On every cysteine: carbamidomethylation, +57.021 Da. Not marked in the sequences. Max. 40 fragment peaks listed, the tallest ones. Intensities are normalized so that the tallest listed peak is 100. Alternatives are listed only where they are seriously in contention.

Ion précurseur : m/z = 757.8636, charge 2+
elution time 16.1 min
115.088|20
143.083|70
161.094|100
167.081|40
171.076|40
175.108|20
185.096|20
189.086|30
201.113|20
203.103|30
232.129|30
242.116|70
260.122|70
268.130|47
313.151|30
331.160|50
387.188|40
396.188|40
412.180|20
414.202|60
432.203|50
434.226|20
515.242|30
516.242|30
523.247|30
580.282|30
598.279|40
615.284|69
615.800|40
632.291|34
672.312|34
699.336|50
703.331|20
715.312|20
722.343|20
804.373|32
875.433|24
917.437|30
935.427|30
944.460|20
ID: TSAATTTTGSTTTTAAA
Match confidence: 90%
Precursor mass error: +1.2 ppm
Matched intensity: 43%
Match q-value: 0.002
Taxon: Cicer arietinum
Precursor neutral mass: 1513.713 Da
Residues the ladder does not order: T1-S2, T6-T12
Fragment assignments:
143.083 y2-H2O
161.094 y2
171.076 b2-H2O
189.086 b2
232.129 y3
242.116 b3-H2O
260.122 b3
313.151 b4-H2O
331.160 b4
414.202 b5-H2O
432.203 b5
434.226 y5
515.242 b6-H2O

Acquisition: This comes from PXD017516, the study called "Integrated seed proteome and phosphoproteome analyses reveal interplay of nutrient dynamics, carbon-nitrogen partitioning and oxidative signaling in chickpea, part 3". The sample is from Cicer arietinum. Digested with trypsin. Measured on TripleTOF 6600.